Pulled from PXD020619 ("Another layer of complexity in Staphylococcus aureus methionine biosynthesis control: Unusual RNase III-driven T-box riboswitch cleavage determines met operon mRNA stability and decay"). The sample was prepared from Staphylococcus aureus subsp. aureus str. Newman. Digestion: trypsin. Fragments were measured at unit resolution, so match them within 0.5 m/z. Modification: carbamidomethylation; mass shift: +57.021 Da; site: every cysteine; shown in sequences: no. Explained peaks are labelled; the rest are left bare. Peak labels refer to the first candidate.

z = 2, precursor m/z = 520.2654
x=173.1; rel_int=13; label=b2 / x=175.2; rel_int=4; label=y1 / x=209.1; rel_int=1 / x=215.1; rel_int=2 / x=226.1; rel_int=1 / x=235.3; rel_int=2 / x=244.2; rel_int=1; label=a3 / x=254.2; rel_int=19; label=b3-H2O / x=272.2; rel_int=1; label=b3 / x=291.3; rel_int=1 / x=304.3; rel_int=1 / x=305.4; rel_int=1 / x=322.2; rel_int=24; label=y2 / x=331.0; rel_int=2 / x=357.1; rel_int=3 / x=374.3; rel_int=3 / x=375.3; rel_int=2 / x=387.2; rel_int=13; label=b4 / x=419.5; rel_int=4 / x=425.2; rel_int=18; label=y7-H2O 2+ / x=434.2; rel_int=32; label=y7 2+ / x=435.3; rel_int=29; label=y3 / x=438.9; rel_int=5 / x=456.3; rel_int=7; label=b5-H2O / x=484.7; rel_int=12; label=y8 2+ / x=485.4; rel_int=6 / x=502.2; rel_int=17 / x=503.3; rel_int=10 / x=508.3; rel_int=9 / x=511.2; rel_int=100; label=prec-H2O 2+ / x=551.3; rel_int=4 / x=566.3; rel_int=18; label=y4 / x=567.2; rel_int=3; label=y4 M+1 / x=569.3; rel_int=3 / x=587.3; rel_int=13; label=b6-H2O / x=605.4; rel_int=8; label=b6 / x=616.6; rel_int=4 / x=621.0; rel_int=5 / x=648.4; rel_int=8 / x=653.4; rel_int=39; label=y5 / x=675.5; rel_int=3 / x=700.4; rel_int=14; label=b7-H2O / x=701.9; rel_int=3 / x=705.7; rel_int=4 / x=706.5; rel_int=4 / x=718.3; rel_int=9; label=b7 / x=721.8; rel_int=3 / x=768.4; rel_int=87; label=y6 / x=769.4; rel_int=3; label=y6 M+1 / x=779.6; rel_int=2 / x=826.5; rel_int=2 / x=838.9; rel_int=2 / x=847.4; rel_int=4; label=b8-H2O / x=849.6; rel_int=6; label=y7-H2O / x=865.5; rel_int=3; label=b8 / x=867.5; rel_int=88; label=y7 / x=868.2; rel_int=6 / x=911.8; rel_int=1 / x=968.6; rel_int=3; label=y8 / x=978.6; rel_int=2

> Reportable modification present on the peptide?
No modifications to list.

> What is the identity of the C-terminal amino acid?
Arginine (R)

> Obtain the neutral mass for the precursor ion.
The expression (m/z − 1.00728) × 2 evaluates to 1038.516 Da.

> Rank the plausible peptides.
ATVDSMLFR [99%]

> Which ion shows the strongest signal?
The annotation at m/z 511.2 is prec-H2O 2+, which stands for the whole peptide after loss of water.